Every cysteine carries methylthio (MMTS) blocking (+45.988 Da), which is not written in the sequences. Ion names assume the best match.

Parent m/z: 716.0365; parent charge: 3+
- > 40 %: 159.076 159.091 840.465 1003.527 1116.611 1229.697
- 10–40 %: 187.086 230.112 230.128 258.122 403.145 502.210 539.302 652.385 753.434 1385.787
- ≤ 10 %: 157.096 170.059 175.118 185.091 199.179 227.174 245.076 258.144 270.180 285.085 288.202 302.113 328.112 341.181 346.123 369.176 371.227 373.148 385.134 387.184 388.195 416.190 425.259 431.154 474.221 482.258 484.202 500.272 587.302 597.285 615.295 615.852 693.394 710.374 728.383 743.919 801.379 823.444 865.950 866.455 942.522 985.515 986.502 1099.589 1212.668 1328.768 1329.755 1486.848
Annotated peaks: 157.096 (int(GV)); 159.076 (b2); 159.091 (Imm-W); 175.118 (y1); 199.179 (int(LI-CO)); 227.174 (int(LI)); 230.112 (b3); 230.128 (int(AW-CO)); 245.076 (int(DE)); 258.122 (int(AW)); 258.144 (int(TGV)); 270.180 (int(GVL)); 288.202 (y2); 302.113 (int(WD)); 328.112 (int(DET-H2O)); 346.123 (int(DET)); 371.227 (int(TGVL)); 373.148 (int(AWD)); 387.184 (int(ETGV)); 388.195 (a4); 403.145 (int(DETG)); 416.190 (b4); 425.259 (y3); 431.154 (int(WDE)); 539.302 (y4); 652.385 (y5); 693.394 (y12^2+); 743.919 (y13^2+); 753.434 (y6); 823.444 (y7-NH3); 840.465 (y7); 865.950 (y15^2+); 866.455 (y15^2+ isotope); 985.515 (y8-H2O); 1003.527 (y8); 1099.589 (y9-NH3); 1116.611 (y9); 1212.668 (y10-NH3); 1229.697 (y10); 1328.768 (y11); 1385.787 (y12)
Possible peptides:
#1 SAAWDETGVLIYSTLNHIR, 99%
Modified residues: none
Calculated monoisotopic mass: 2145.0855 Da
Matched intensity: 83%
Bonds covered: 16 of 18
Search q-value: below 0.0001
Source protein: Coatomer subunit alpha (COP1, P53622)
Protein positions: 536-554
Observed mass: 2145.088 Da
Residues whose order the peaks leave open: S1-A2, D5-E6

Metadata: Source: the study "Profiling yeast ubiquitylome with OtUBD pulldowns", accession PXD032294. Source organism: Saccharomyces cerevisiae. The sample: material: whole cell lysate, affinity pulldown eluate; medium: YPD; time: mid-exponential phase. Digestion: trypsin. Note that the instrument was Q Exactive.